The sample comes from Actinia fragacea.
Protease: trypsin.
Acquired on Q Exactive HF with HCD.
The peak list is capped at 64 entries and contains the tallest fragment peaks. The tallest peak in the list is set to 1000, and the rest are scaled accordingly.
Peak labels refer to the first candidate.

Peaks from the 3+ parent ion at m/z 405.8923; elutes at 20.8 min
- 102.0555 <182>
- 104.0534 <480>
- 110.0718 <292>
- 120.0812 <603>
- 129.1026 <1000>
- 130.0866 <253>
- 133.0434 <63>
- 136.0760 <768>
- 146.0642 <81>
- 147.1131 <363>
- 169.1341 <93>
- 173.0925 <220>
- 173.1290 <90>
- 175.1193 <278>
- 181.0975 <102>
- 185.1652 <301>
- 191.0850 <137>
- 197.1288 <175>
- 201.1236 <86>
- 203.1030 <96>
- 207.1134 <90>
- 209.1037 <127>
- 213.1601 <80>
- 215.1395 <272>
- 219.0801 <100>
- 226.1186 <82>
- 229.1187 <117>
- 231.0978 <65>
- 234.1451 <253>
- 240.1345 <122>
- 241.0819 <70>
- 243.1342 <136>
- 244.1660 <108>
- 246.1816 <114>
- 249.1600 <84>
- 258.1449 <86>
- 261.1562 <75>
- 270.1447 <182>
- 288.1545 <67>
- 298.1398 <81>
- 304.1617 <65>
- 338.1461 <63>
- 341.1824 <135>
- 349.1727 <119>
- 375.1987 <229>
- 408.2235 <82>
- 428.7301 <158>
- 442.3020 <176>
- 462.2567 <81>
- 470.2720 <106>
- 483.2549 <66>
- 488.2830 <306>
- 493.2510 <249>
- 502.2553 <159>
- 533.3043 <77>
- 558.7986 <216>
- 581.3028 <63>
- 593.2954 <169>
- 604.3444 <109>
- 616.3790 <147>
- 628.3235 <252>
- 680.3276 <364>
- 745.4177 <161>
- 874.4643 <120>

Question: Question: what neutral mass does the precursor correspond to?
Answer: M = (m/z − 1.00728) × 3 = 1214.655 Da.

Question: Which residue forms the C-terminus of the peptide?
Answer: R, that is, arginine.

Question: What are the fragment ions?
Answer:
175.1193: y1 +R
304.1617: y2 +E
375.1987: y3 +A
488.2830: y4 +L
616.3790: y5 +K
745.4177: y6 +E
874.4643: y7 +E
502.2553: y8++ +E
558.7986: y9++ +L
213.1601: b2 +VL
470.2720: y4-H2O
428.7301: y7-H2O++
493.2510: y8-H2O++
185.1652: a2
102.0555: E immonium

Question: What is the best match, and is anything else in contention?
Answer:
1. VLEEEKLAER	0.99

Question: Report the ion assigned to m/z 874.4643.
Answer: You are looking at y7 at m/z 874.4643, which corresponds to the last 7 residues (EEKLAER), charge 1+.

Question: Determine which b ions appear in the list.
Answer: b2.